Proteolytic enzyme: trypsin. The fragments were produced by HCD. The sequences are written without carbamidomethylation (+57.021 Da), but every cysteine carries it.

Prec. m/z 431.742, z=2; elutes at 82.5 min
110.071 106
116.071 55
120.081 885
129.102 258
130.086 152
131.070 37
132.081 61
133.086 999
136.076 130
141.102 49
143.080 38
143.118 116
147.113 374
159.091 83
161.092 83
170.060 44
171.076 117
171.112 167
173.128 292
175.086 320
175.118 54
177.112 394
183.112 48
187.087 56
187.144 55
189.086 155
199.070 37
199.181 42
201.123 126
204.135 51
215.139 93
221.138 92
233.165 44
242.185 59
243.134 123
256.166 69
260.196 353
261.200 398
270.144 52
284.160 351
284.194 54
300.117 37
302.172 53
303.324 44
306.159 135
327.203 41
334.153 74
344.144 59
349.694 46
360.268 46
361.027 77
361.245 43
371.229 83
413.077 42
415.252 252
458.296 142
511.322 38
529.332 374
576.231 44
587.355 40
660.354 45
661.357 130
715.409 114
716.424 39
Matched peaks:
120.081  imm. F
129.102  y1-H2O+
130.086  y1-NH3+
147.113  y1+
159.091  imm. W
221.138  y4-NH3++
242.185  y2-H2O+
256.166  y5-H2O++
260.196  y2+
270.144  int APT
306.159  a2+
334.153  b2+
349.694  y6-NH3++
361.245  y3+
458.296  y4+
511.322  y5-H2O+
529.332  y5+
715.409  y6+
Potential peptides:
1) FWAPTLK (99%)
Modified residues: none; Theoretical neutral mass: 861.4749 Da; Explained intensity: 37%; Cleavages seen: 6 of 6; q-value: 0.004; Cleavage: one end was not made by the enzyme; Residues whose order the peaks leave open: none